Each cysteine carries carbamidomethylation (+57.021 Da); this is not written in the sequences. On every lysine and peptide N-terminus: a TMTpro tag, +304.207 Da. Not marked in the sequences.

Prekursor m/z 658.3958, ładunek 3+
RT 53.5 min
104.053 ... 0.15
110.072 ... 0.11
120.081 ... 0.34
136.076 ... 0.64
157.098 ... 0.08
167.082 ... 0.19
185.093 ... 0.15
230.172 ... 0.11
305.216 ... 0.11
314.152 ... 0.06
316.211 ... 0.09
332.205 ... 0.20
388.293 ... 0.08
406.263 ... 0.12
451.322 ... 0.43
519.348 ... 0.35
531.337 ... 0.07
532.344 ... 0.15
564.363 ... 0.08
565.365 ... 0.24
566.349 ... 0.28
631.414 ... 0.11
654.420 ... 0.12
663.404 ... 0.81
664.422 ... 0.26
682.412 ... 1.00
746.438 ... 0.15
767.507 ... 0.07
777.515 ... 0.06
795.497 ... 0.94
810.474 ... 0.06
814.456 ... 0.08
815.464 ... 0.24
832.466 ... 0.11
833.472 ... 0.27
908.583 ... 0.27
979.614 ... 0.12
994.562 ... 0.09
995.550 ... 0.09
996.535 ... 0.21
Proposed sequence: TLYLLAPSFPDK
Chance of being right: 0.99
Modified residues: only the fixed ones; Formula: C82[13C]14H151N15[15N]4O24; Explained intensity: 70%; Backbone bonds with an ion: 10 of 11; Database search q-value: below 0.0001; From protein: Citron Rho-interacting kinase (Cit, P49025); Residues: 1566-1577; Organism: Mus musculus; Residues whose order the peaks leave open: P7-S8
Annotated peaks: immonium F (120.081) | immonium Y (136.076) | internal PS-CO (157.098) | internal PS-H2O (167.082) | internal PS (185.093) | whole tag (305.216) | y3++ (332.205) | b1 (406.263) | y1 (451.322) | b2 (519.348) | y2 (566.349) | a3 (654.420) | y3 (663.404) | b3 (682.412) | a4 (767.507) | b4 (795.497) | y4 (810.474) | b5 (908.583) | b6 (979.614) | y6 (994.562)
Likely also present: NLVDSYMAIVNK [z=3] - b2 (532.344) | y2 (565.365) | b3 (631.414) | b4 (746.438) | y4 (777.515) | b5 (833.472) | b6 (996.535)

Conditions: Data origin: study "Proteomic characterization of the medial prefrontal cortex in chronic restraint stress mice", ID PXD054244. Origin (species): Mus musculus. Recorded for this sample: material: medial prefrontal cortex. Proteins were cut into peptides with trypsin. Instrument for these spectra: Orbitrap Fusion Lumos.